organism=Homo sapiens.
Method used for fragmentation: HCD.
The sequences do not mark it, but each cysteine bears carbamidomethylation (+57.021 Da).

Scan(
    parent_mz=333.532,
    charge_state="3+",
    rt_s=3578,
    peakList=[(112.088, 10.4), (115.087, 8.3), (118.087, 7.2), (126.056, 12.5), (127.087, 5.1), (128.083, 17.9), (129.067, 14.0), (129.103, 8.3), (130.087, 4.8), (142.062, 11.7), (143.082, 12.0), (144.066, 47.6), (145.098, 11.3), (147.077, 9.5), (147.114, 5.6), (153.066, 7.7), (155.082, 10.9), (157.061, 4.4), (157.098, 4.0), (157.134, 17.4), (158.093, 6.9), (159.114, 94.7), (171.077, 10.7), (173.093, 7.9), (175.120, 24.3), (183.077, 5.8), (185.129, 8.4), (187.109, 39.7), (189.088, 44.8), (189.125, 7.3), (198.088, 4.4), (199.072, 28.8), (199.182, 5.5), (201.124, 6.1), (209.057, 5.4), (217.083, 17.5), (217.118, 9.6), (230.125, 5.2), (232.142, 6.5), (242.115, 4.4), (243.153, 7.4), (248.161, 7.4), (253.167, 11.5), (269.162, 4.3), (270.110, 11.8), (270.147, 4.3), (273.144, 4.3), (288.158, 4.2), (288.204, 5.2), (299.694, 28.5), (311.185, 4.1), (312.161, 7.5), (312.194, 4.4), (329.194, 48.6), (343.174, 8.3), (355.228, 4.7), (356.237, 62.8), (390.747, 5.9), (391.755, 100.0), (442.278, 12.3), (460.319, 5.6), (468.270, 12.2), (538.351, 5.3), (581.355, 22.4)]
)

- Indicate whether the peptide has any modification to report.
  No, nothing to report.

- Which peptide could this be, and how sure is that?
  DTALLRPGR
Conf.: 99%

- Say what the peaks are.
  175.120	y1
232.142	y2
329.194	y3
243.153	y4^2
299.694	y5^2
356.237	y6^2
391.755	y7^2
442.278	y8^2
217.083	b2
158.093	y1-NH3
311.185	y3-H2O
468.270	y4-NH3
581.355	y5-NH3
199.072	b2-H2O
270.110	b3-H2O
189.088	a2
127.087	int PG-CO
145.098	int TA-CO
155.082	int PG
157.134	int AL-CO
173.093	int TA
185.129	int AL
112.088	immonium R-NH3

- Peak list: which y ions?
  y1, y2, y3, y4, y5, y6, y7 and y8.

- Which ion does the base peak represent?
  Identity of m/z 391.755: y7^2 - the last 7 residues (ALLRPGR), charge 2+.

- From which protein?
  ATPase family gene 2 protein homolog B (AFG2B, Q9BVQ7), residues 635 to 643.